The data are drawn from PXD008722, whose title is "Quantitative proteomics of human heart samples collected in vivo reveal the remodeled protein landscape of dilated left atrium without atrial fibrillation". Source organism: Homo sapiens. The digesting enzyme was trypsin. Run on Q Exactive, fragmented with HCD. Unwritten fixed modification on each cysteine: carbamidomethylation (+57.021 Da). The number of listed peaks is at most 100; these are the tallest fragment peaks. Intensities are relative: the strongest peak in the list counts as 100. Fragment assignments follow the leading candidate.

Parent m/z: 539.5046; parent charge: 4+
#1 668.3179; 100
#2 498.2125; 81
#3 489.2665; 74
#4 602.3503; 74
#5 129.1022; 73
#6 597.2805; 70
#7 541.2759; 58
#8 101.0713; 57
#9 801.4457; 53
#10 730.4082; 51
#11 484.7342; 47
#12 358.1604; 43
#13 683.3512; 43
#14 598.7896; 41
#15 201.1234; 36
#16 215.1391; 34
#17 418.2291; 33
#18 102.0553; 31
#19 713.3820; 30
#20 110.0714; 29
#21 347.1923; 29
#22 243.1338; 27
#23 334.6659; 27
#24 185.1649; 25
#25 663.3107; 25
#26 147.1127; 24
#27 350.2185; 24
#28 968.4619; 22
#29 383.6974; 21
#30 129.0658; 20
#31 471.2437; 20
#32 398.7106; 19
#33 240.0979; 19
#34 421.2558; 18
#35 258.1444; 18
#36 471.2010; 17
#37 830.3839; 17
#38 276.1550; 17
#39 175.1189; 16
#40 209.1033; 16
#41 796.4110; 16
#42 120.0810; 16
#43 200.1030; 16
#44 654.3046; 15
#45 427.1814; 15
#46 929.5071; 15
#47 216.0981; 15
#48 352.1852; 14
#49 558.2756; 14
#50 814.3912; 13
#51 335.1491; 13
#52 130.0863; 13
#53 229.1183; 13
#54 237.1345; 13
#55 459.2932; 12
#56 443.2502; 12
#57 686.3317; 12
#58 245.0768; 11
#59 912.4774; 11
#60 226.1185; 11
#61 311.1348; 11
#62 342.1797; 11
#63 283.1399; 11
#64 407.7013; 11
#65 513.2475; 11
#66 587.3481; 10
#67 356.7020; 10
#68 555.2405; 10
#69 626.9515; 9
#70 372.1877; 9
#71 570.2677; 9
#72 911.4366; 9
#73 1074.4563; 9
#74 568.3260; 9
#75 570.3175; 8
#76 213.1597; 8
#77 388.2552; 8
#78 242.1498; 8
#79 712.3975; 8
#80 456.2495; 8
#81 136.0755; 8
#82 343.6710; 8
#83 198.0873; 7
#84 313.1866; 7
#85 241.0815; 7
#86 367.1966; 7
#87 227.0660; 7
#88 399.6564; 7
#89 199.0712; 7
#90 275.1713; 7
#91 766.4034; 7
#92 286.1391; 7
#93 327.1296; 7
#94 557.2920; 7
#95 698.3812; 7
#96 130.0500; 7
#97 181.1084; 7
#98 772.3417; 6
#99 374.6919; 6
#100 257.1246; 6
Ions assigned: 175.12 = y1+ +R, 335.15 = y2+ +C, 498.21 = y3+ +Y, 597.28 = y4+ +V, 668.32 = y5+ +A, 334.67 = y5++, 796.41 = y6+ +K, 398.71 = y6++, 911.44 = y7+ +D, 968.46 = y8+ +G, 484.73 = y8++, 541.28 = y9++ +L, 598.79 = y10++ +D, 663.31 = y11++ +E, 213.16 = b2+ +IV, 350.22 = b3+ +H, 421.26 = b4+ +A, 568.33 = b5+ +F, 683.35 = b6+ +D, 342.18 = b6++, 830.38 = b7+ +M(ox), 1074.46 = b9+ +ED, 654.30 = y11-H2O++, 185.16 = a2+, 286.14 = int. DLG, 372.19 = int. GDKA, 471.20 = int. HAFD, 102.06 = immonium E, 110.07 = immonium H, 120.08 = immonium F, 136.08 = immonium Y
Possible sequences:
1. IVHAFDM(ox)EDLGDKAVYCR	99%
Molecular formula: C93H143N25O30S2 | Share of listed intensity explained: 40% | Backbone bonds with an ion: 16 of 17 | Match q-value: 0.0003 | Species: Homo sapiens | Order taken from the database: I1-V2
Likely interfering peptide: IEDLSQQAQLAAAEK/3 at m/z 538.95, with 147.11 = y1+, 243.13 = b2+, 276.16 = y2+, 347.19 = y3+, 358.16 = b3+, 418.23 = y4+, 471.24 = b4+, 489.27 = y5+, 558.28 = b5+, 602.35 = y6+, 686.33 = b6+, 730.41 = y7+, 801.45 = y8+, 814.39 = b7+, 929.51 = y9+